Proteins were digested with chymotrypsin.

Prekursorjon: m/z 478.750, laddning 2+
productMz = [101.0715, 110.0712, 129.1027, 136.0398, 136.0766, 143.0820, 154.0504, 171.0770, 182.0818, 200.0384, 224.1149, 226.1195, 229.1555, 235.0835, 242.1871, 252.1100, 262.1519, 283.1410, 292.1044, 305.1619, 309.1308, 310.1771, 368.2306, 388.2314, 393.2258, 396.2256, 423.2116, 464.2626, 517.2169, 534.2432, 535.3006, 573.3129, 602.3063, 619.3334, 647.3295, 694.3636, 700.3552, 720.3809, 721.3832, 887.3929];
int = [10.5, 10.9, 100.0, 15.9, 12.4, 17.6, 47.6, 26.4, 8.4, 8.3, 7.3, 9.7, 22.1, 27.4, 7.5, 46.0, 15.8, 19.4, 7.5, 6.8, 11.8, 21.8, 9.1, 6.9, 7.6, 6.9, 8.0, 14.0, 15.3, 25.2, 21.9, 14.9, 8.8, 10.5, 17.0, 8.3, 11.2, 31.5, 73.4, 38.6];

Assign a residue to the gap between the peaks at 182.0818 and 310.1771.
Peak-to-peak difference 128.0953; matches lysine (K), residue mass 128.0950.

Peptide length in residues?
Peptide length = 8 residues.

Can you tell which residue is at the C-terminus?
Tyrosine (Y)

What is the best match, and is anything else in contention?
NHGPQIKY
Conf.: near certain, 99%
Also possible: n/a

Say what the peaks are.
182.0818	y1
310.1771	y2
252.1100	b2
309.1308	b3
534.2432	b5
647.3295	b6
235.0835	b2-NH3
292.1044	b3-NH3
517.2169	b5-NH3
224.1149	a2
619.3334	a6
283.1410	internal GPQ
396.2256	internal GPQI
101.0715	Q immonium
110.0712	H immonium
136.0766	Y immonium

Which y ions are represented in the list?
y1 and y2.

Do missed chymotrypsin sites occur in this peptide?
Missed cleavages: none.

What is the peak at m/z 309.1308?
The ion b3 accounts for m/z 309.1308: the first 3 residues (NHG), charge 1+.